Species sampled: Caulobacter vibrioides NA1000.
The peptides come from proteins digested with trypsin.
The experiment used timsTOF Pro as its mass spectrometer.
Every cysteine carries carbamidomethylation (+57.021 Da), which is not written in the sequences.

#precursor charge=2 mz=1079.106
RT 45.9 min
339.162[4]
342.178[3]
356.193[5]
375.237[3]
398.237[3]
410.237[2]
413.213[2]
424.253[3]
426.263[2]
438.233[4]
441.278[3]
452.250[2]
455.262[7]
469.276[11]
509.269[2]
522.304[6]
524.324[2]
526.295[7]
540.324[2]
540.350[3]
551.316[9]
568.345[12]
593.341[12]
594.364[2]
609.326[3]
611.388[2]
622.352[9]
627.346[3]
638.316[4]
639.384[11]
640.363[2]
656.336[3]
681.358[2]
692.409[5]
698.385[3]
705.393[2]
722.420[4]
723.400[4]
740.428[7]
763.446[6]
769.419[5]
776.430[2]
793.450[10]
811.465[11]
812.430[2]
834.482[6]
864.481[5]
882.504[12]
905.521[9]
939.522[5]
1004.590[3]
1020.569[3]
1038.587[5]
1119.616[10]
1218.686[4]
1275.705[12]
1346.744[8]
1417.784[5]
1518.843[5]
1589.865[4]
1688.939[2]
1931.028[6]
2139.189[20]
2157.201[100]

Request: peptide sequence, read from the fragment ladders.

Precursor m/z = 1079.106, charge = 2+, neutral mass = 2156.197 Da.

y ions in order from the C-terminus, measured from water plus a proton (19.018):
y ion 375.237: +356.219 = a gap, not read here
y ion 522.304: +147.067 = F
y ion 593.341: +71.037 = A
y ion 692.409: +99.068 = V
y ion 763.446: +71.037 = A
y ion 834.482: +71.036 = A
y ion 905.521: +71.039 = A
y ion 1004.590: +99.069 = V
y ion 1119.616: +115.026 = D
y ion 1218.686: +99.070 = V
y ion 1275.705: +57.019 = G
y ion 1346.744: +71.039 = A
y ion 1417.784: +71.040 = A
y ion 1589.865: +172.081 = possibly A + T (order not shown)
y ion 1688.939: +99.074 = V
y ion 1931.028: +242.089 = possibly N + Q (order not shown)
Gap between the last y ion and the whole peptide (MH+): 226.18 = tentatively L/I + L/I

Here is the b series, read from the N-terminus and starting from a proton (1.007):
b ion 398.237: +397.230 = a gap, not read here
b ion 469.276: +71.039 = A
b ion 568.345: +99.069 = V
b ion 639.384: +71.039 = A
b ion 740.428: +101.044 = T
b ion 811.465: +71.037 = A
b ion 882.504: +71.039 = A
b ion 939.522: +57.018 = G
b ion 1038.587: +99.065 = V

Given the precursor mass, the b ion at 398.237 and the y ion at 1931.028 break bonds that are 171.05 apart: possibly G + N (order not shown)

So far the sequence reads <226.18><171.05>AVATAAGVDVAAAVAF<356.219>, with masses in place of the unread parts.

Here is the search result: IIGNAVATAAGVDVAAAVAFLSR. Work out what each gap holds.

226.18: II, 226.168 by calculation
171.05: GN, 171.064 by calculation
356.219: LSR, 356.217 by calculation
Its calculated mass is 2156.195 Da, and the precursor gives 2156.197.

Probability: 0.99
Fragment ions: 342.18 -> internal GNAV | 356.19 -> internal IGNA | 375.24 -> y3 | 398.24 -> b4 | 452.25 -> b5-NH3 | 469.28 -> b5 | 522.30 -> y4 | 540.35 -> a6 | 551.32 -> b6-NH3 | 568.35 -> b6 | 593.34 -> y5 | 611.39 -> a7 | 622.35 -> b7-NH3 | 639.38 -> b7 | 692.41 -> y6 | 722.42 -> b8-H2O | 723.40 -> b8-NH3 | 740.43 -> b8 | 763.45 -> y7 | 793.45 -> b9-H2O | 811.47 -> b9 | 834.48 -> y8 | 882.50 -> b10 | 905.52 -> y9 | 939.52 -> b11 | 1004.59 -> y10 | 1038.59 -> b12 | 1119.62 -> y11 | 1218.69 -> y12 | 1275.71 -> y13 | 1346.74 -> y14 | 1417.78 -> y15 | 1589.87 -> y17 | 1688.94 -> y18 | 1931.03 -> y21 | 2157.20 -> prec